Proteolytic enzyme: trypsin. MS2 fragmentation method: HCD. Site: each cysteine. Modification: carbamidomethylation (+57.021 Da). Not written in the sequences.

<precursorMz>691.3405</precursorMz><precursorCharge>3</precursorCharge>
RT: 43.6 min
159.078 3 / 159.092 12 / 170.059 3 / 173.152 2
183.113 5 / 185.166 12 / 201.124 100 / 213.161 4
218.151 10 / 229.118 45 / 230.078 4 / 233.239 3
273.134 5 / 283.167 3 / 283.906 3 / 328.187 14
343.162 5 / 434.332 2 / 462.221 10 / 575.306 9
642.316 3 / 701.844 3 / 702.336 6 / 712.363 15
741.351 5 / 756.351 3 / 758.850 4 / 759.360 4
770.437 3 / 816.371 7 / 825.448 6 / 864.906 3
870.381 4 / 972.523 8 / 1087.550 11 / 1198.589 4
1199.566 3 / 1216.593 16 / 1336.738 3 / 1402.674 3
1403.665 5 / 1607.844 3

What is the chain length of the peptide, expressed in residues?
Its length is 17 residues.

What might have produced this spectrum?
DIVLDNWEDFLHIDEAK
ID confidence: 99%

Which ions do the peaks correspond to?
201.124 a2, 229.118 b2, 1216.593 y10, 712.363 y6, 328.187 b3, 185.166 internal IV-CO, 159.092 imm(W), 1087.550 y9, 462.221 y4, 218.151 y2, 575.306 y5, 972.523 y8, 816.371 y13^2, 825.448 y7, 343.162 internal LDN, 1403.665 y11+i, 230.078 internal DN, 213.161 internal IV, 758.850 y12^2, 1198.589 y10-H2O, 1402.674 y11, 701.844 y11^2, 1199.566 y10-NH3

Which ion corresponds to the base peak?
m/z 201.124 is due to a2, that is, the first 2 residues (DI), charge 1+, minus CO.